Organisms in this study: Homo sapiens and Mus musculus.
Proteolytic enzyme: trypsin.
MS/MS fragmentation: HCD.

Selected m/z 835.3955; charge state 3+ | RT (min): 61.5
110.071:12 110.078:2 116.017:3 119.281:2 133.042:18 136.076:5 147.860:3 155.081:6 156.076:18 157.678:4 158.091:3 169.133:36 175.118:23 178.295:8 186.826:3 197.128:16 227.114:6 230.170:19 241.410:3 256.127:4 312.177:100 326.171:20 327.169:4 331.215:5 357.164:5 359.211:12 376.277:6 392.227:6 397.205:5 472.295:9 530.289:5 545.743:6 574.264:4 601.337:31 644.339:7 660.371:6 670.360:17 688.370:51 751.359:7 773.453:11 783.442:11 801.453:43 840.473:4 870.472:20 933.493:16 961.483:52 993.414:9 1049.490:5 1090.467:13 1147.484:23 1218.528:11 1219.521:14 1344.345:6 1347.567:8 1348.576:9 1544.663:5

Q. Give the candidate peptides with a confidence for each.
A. [+229.1629]-ELESLC[+57.0215]PVEAGPGTC[+57.0215]TFDHR
Posterior probability: 0.99
Could also be: -

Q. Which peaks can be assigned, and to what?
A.
ion	m/z
imm. H	110.071
imm. C(cam)	133.042
GP internal	155.081
y1-NH3	158.091
PV-CO internal	169.133
y1	175.118
PV internal	197.128
tag ion	230.170
PGT internal	256.127
y2	312.177
PVE internal	326.171
a1	331.215
b1	359.211
PVEA internal	397.205
b2	472.295
y9 2+	545.743
b3	601.337
a4	660.371
b4-H2O	670.360
b4	688.370
a5	773.453
b5-H2O	783.442
b5	801.453
a6	933.493
b6	961.483
y8	993.414
y9	1090.467
y10	1147.484
y11	1218.528
y11 M+1	1219.521
y12	1347.567
y12 M+1	1348.576

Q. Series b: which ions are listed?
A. b1, b2, b3, b4, b5 and b6.

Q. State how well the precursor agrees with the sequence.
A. Referenced to the computed m/z of 835.3964, the error is -1.1 ppm.

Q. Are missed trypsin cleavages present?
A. Missed sites: 0.